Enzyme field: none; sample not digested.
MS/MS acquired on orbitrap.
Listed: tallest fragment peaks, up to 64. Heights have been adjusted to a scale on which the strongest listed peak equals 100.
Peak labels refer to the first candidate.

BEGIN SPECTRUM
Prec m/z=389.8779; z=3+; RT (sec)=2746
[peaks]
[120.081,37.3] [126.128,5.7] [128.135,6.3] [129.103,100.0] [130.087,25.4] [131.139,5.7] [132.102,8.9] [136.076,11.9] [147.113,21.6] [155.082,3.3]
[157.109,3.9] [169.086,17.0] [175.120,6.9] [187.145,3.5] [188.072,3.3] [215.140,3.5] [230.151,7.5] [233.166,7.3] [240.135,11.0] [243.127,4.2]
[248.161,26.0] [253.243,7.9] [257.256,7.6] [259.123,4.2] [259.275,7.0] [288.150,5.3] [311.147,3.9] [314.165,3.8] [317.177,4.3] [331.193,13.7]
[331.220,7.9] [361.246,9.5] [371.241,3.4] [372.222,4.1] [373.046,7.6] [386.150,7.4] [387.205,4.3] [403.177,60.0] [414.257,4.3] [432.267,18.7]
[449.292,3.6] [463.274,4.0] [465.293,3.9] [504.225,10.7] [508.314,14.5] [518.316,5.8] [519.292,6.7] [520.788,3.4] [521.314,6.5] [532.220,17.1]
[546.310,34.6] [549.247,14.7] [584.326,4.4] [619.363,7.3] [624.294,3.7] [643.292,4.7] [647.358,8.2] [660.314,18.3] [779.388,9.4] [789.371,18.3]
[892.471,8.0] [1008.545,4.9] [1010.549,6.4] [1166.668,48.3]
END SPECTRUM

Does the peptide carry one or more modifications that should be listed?
No, there is none to report.

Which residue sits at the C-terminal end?
Lysine (K)

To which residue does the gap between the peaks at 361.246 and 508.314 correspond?
The residue matching the gap of 147.068 is phenylalanine (F), residue mass 147.068.

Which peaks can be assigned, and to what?
- y1 +K, 147.113
- y2 +T, 248.161
- y3 +L, 361.246
- y4 +F, 508.314
- b2 +RM, 288.150
- b3 +D, 403.177
- b4 +E, 532.220
- b5 +K, 660.314
- y1-H2O, 129.103
- y1-NH3, 130.087
- y2-H2O, 230.151
- b3-NH3, 386.150
- b5-NH3, 643.292
- b6-H2O, 789.371
- a4, 504.225
- imm F, 120.081

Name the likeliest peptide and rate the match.
RMDEKFLTK
Conf.: confident, 99%

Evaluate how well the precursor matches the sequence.
The m/z calculates to 389.8779, so the error is +0.1 ppm.

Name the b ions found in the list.
b2, b3, b4 and b5.

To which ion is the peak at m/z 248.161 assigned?
m/z 248.161 is assigned as y2, that is, the last 2 residues (TK), charge 1+.

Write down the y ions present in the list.
y1, y2, y3 and y4.